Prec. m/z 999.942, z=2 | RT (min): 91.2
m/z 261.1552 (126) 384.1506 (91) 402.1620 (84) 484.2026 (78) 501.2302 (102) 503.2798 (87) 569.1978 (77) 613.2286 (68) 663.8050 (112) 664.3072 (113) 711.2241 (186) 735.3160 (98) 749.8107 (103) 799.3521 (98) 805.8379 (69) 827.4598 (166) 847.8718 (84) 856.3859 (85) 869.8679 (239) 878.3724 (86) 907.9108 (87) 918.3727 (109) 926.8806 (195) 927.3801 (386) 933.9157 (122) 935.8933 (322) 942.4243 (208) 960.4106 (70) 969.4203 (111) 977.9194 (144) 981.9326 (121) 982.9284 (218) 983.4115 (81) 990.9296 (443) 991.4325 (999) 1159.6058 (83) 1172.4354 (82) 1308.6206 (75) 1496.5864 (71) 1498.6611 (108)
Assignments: 261.1552 = y2+, 384.1506 = b4-H2O+, 402.1620 = b4+, 484.2026 = b5-NH3+, 501.2302 = b5+, 503.2798 = y4+, 711.2241 = b7+, 799.3521 = y15++, 827.4598 = y7+, 847.8718 = y16-NH3++, 856.3859 = y16++, 933.9157 = y18-NH3++, 942.4243 = y18++, 990.9296 = prec-H2O++, 991.4325 = prec-NH3++, 1159.6058 = y11+, 1172.4354 = b12+, 1496.5864 = b15+, 1498.6611 = y14+
Proposed peptides:
* DATNVGDEGGFAPNILENK with a potassium ion in place of a proton (+37.956 Da) (unlocalised) - strong
From protein: Alpha-enolase (Eno1, P17182); Position in protein: 203-221; Precursor neutral mass: 1997.869 Da

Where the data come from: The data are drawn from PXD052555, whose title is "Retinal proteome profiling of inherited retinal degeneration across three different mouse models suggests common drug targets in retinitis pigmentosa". Sample from Mus musculus. Sample conditions: material: retina; genotype: wild type; health: healthy; time: postnatal day 38; setting: dark rearing to postnatal day 28, then cyclic light rearing for 9 days; sex: male. The protease here was trypsin. Instrument and fragmentation method: Q Exactive, HCD.